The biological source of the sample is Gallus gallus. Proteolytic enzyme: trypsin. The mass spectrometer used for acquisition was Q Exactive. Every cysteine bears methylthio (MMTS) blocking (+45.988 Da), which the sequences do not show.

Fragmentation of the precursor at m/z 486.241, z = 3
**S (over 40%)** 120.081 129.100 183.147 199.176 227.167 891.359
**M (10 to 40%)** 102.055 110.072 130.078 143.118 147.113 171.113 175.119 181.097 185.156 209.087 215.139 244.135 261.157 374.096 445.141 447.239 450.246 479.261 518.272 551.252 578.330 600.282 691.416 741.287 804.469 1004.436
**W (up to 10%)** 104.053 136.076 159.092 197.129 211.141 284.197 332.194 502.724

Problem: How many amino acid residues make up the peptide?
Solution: Number of residues: 12.

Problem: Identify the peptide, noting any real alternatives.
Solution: LLEPISCHAWNK [99%]

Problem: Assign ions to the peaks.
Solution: 129.100 (y1-H2O), 891.359 (y7), 261.157 (y2), 110.072 (imm H), 147.113 (y1), 551.252 (y9²⁺), 374.096 (internal SCH), 518.272 (y4), 102.055 (imm E), 447.239 (y3), 1004.436 (y8), 159.092 (imm W), 502.724 (y8²⁺)

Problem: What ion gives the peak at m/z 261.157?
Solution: Assignment for m/z 261.157: y2, i.e. the last 2 residues (NK), charge 1+.

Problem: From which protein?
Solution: Actin related protein 2/3 complex subunit 1B (ARPC1B, A0A8V0ZJA4), residues 101 to 112; it is shared, with other genes numbering 1.